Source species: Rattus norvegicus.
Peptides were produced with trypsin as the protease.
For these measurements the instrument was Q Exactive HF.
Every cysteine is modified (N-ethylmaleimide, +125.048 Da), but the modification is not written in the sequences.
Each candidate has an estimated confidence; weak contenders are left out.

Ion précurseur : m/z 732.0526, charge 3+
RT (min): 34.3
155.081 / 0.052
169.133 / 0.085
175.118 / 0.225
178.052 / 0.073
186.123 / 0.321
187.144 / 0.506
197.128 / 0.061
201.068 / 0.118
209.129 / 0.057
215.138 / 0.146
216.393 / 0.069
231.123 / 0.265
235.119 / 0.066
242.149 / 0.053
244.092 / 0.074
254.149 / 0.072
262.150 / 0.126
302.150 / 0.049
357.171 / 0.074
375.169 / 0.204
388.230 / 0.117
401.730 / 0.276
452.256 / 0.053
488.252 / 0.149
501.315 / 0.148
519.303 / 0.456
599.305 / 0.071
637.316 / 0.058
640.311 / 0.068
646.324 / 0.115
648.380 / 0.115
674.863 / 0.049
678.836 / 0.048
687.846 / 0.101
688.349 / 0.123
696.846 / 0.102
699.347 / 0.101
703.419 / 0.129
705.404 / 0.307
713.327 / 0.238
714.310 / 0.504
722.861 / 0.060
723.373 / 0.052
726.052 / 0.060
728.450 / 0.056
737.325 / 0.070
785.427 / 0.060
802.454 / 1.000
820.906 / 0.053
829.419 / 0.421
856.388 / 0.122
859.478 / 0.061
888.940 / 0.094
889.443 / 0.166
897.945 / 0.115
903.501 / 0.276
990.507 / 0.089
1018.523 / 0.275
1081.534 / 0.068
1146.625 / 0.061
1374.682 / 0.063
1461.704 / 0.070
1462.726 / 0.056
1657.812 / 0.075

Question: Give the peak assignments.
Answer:
m/z 155.081: internal-PG
m/z 175.118: y(1)+
m/z 186.123: internal-GK
m/z 187.144: a(2)+
m/z 197.128: b(2)-H2O+
m/z 215.138: b(2)+
m/z 235.119: internal-HP
m/z 254.149: b(3)-H2O+
m/z 302.150: internal-PGF
m/z 388.230: y(3)+
m/z 401.730: y(7)++
m/z 452.256: y(8)++
m/z 501.315: y(4)+
m/z 519.303: b(5)-H2O+
m/z 637.316: b(11)-H2O++
m/z 640.311: internal-PVSCK
m/z 646.324: b(11)++
m/z 648.380: y(5)+
m/z 678.836: y(11)-H2O++
m/z 687.846: y(11)++
m/z 688.349: y(11)++ iso1
m/z 696.846: b(12)++
m/z 705.404: y(6)+
m/z 726.052: prec-H2O+++
m/z 785.427: y(7)-NH3+
m/z 802.454: y(7)+
m/z 820.906: y(14)-NH3++
m/z 829.419: y(14)++
m/z 888.940: y(15)-H2O++
m/z 889.443: y(15)-NH3++
m/z 897.945: y(15)++
m/z 903.501: y(8)+
m/z 990.507: y(17)++
m/z 1018.523: y(9)+
m/z 1146.625: y(10)+
m/z 1374.682: y(11)+
m/z 1461.704: y(12)+
m/z 1657.812: y(14)+

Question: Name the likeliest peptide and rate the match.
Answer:
1) TLGKHPVSCKDTPGFIVNR - secure, 99%

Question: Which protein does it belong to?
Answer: Hydroxyacyl-coenzyme A dehydrogenase, mitochondrial (Hadh, Q9WVK7), residues 203 to 221; it is shared, with other genes numbering 1.

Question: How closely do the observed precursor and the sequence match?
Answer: Against the calculated m/z of 732.0528, the error is -0.2 ppm.

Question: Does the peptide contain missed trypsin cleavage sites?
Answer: Yes; the enzyme missed 2, after K4 and K10.